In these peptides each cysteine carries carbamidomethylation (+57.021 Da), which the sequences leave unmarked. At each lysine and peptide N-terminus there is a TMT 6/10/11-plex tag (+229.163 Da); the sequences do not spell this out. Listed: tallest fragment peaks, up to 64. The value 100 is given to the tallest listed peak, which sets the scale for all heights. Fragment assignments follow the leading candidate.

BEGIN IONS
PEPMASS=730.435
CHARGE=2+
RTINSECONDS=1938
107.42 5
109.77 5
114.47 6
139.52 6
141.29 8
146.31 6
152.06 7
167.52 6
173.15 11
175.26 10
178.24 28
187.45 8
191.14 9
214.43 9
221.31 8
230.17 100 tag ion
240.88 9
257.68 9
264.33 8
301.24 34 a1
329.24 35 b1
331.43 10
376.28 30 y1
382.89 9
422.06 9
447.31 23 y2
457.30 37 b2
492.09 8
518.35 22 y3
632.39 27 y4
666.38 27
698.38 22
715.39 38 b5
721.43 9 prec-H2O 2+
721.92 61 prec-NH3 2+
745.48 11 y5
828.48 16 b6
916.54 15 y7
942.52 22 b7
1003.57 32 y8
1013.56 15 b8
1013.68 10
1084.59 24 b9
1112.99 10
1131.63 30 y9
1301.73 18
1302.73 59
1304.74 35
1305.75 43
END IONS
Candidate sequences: {"VQSGNINAAK": "99%"}
PTMs: only the fixed ones | Calculated mass: 1458.8560 Da | Backbone bonds with an ion: 8 of 9 | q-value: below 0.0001 | Source protein: T-complex protein 1 subunit gamma (CCT3, A0ABI7XF76) | Taxon: Felis catus | Measured neutral mass: 1458.855 Da | Stretches of unproven order: G4-N5

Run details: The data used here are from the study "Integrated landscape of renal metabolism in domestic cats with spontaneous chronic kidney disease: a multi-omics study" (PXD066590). The sample originates from Felis catus. Conditions of this sample: material: kidney cortex. Proteolysis: trypsin. Instrument = Orbitrap Fusion Lumos.